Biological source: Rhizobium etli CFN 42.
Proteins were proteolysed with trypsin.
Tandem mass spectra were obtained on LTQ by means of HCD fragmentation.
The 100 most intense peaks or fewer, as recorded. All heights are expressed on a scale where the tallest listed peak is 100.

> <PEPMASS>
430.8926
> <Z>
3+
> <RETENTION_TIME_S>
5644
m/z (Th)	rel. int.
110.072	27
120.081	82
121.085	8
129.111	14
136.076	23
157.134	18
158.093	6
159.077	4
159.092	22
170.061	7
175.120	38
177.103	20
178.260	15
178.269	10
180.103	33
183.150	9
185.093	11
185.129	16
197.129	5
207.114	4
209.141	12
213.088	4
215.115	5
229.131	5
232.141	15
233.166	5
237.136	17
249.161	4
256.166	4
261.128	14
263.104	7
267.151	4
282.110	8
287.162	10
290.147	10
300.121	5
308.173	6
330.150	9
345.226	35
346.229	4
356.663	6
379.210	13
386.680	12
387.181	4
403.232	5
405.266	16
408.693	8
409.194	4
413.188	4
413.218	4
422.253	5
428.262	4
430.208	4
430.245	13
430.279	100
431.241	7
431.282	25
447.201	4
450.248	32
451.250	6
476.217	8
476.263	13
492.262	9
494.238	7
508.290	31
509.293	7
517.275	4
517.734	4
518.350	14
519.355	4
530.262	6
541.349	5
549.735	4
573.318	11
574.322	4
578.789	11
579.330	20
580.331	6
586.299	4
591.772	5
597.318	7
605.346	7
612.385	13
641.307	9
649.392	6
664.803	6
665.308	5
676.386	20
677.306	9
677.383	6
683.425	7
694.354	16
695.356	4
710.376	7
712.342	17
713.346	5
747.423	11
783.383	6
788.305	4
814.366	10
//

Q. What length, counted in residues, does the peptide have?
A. It has 12 residues.

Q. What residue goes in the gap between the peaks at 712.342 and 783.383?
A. The gap comes to 71.041. The residue that fits is alanine (A), residue mass 71.037.

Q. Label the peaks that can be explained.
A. 110.072 = immonium H | 120.081 = immonium F | 121.085 = immonium F 13C | 136.076 = immonium Y | 158.093 = y1-NH3 | 175.120 = y1 | 209.141 = a2 | 215.115 = y2-NH3 | 232.141 = y2 | 237.136 = b2 | 263.104 = int FD | 308.173 = b3 | 345.226 = y3 | 346.229 = y3 13C | 379.210 = b4 | 422.253 = a5 | 450.248 = b5 | 451.250 = b5 13C | 508.290 = y4 | 509.293 = y4 13C | 579.330 = y5 | 580.331 = y5 13C | 597.318 = b6 | 694.354 = y6 | 695.356 = y6 13C | 712.342 = b7 | 713.346 = b7 13C | 783.383 = b8

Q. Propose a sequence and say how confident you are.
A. HVAAAFDAYLGR (0.99)

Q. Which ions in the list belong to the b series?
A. b2, b3, b4, b5, b6, b7 and b8.